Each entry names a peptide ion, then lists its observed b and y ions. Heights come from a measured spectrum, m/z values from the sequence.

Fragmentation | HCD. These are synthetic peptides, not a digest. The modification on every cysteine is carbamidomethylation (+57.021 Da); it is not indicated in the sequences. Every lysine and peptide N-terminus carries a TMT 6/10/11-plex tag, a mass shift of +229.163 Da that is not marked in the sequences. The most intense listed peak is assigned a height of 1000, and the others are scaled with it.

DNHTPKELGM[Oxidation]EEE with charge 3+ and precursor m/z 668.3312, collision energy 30
148.060:197 "y1+"
277.103:66 "y2+"
298.653:492 "b3++"
345.197:328 "b1+"
349.177:1000 "b4++"
406.146:66 "y3+"
459.240:180 "b2+"
553.181:49 "y4+"
596.299:426 "b3+"
610.202:98 "y5+"
640.854:623 "b7++"
653.824:377 "y9++"
697.396:918 "b8++"
704.347:148 "y10++"
723.287:82 "y6+"
725.906:311 "b9++"
799.424:213 "b10++"
829.898:115 "y12++"
863.945:197 "b11++"
928.467:98 "b12++"
1306.640:230 "y9+"
1407.688:33 "y10+"

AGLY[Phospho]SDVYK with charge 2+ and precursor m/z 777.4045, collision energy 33
301.207:1000 "b1+"
358.229:430 "b2+"
376.276:870 "y1+"
471.313:360 "b3+"
539.339:620 "y2+"
638.407:850 "y3+"
714.343:160 "b4+"
753.434:130 "y4+"
801.375:80 "b5+"
840.466:200 "y5+"
916.401:660 "b6+"
1015.470:190 "b7+"
1083.496:110 "y6+"
1178.533:170 "b8+"
1196.580:150 "y7+"
1253.602:260 "y8+"

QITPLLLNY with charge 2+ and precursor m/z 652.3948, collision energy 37
182.081:40 "y1+"
296.124:80 "y2+"
358.229:130 "b1+"
471.313:180 "b2+"
572.361:530 "b3+"
669.413:20 "b4+"
782.497:1000 "b5+"
895.581:550 "b6+"
1008.665:70 "b7+"

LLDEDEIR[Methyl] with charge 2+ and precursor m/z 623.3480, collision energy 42
189.135:1000 "y1+"
302.219:970 "y2+"
343.254:450 "b1+"
431.261:410 "y3+"
456.338:150 "b2+"
546.288:90 "y4+"
571.365:310 "b3+"
675.331:190 "y5+"
700.408:90 "b4+"
790.358:60 "y6+"
815.435:410 "b5+"
903.442:90 "y7+"
944.477:190 "b6+"
1057.562:20 "b7+"

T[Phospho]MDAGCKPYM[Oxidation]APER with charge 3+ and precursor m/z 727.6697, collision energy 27
175.119:190 "y1+"
401.214:50 "y3+"
411.184:200 "b1+"
472.251:30 "y4+"
542.225:30 "b2+"
651.803:270 "b7++"
657.252:430 "b3+"
698.849:40 "y9++"
700.329:230 "b8++"
762.879:1000 "y11++"
820.392:90 "y12++"
855.379:60 "b10++"
879.403:80 "y7+"
885.912:310 "y13++"
890.897:70 "b11++"
1003.945:80 "b13++"

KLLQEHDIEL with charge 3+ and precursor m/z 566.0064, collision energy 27
132.102:45 "y1+"
261.145:136 "y2+"
374.229:45 "y3+"
535.852:182 "b5++"
604.382:318 "b6++"
661.895:1000 "b7++"
718.437:500 "b8++"
782.959:182 "b9++"

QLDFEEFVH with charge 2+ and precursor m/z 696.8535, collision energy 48
156.077:970 "y1+"
255.145:60 "y2+"
358.229:420 "b1+"
471.313:150 "b2+"
586.340:1000 "b3+"
733.408:290 "b4+"
862.451:400 "b5+"
991.493:140 "b6+"

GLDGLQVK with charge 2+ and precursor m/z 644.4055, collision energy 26
287.192:60 "b1+"
376.276:280 "y1+"
400.276:120 "b2+"
475.344:120 "y2+"
515.303:1000 "b3+"
572.324:50 "b4+"
603.403:140 "y3+"
685.408:130 "b5+"
716.487:30 "y4+"
773.508:900 "y5+"
813.467:160 "b6+"
888.535:140 "y6+"
912.535:190 "b7+"
1001.619:60 "y7+"

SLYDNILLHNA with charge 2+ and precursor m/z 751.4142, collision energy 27
204.098:77 "y2+"
317.202:26 "b1+"
341.157:1000 "y3+"
430.286:26 "b2+"
454.241:256 "y4+"
455.243:51 "y8++"
567.325:103 "y5+"
593.350:26 "b3+"
649.869:795 "b9++"
706.890:795 "b10++"
708.377:256 "b4+"
794.452:77 "y7+"
822.419:154 "b5+"
935.504:256 "b6+"
1048.588:410 "b7+"
1161.672:590 "b8+"

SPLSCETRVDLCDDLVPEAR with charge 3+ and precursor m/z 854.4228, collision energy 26
175.119:60 "y1+"
246.156:440 "y2+"
317.202:190 "b1+"
472.251:160 "y4+"
580.800:80 "b8++"
614.371:50 "b4+"
684.404:380 "y6+"
687.848:680 "b10++"
744.390:60 "b11++"
799.431:410 "y7+"
824.405:100 "b12++"
829.912:860 "y14++"
881.919:810 "b13++"
903.444:330 "b6+"
939.432:970 "b14++"
995.974:220 "b15++"
1045.508:680 "b16++"
1074.488:70 "y9+"
1123.033:500 "y19++"
1158.556:1000 "b18++"
1187.573:300 "y10+"
1194.075:120 "b19++"

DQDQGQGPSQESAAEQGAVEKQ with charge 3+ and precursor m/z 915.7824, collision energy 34
147.076:80 "y1+"
345.197:170 "b1+"
473.256:200 "b2+"
504.334:580 "y2+"
588.283:670 "b3+"
633.377:740 "y3+"
716.341:460 "b4+"
732.445:520 "y4+"
773.363:270 "b5+"
803.482:250 "y5+"
860.504:750 "y6+"
901.421:1000 "b6+"
958.443:610 "b7+"
988.562:240 "y7+"
1117.605:190 "y8+"
1142.528:140 "b9+"
1188.642:180 "y9+"
1259.679:60 "y10+"
1270.586:90 "b10+"
1346.711:80 "y11+"
1399.629:70 "b11+"
1557.698:50 "b13+"

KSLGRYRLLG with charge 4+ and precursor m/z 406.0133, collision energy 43
189.123:297 "y2+"
294.218:747 "b1++"
334.227:527 "b5+++"
337.734:1000 "b2++"
388.582:176 "b6+++"
389.240:143 "y6++"
417.751:77 "y7++"
422.786:417 "b4++"
458.309:297 "y4+"
474.293:132 "y8++"
500.837:66 "b5++"
517.809:330 "y9++"
582.369:505 "b6++"
621.372:428 "y5+"

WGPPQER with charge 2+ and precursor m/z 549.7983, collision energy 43
175.119:500 "y1+"
304.162:40 "y2+"
416.250:190 "b1+"
432.220:20 "y3+"
473.271:1000 "b2+"
529.273:80 "y4+"
570.324:50 "b3+"
626.326:180 "y5+"
683.347:360 "y6+"
795.435:70 "b5+"

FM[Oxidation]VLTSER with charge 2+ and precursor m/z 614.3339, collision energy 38
175.119:1000 "y1+"
304.162:70 "y2+"
377.239:320 "b1+"
391.194:120 "y3+"
492.241:70 "y4+"
524.274:110 "b2+"
605.325:160 "y5+"
623.342:140 "b3+"
704.394:120 "y6+"
736.427:70 "b4+"
837.474:40 "b5+"
851.429:20 "y7+"
924.506:20 "b6+"
1053.549:20 "b7+"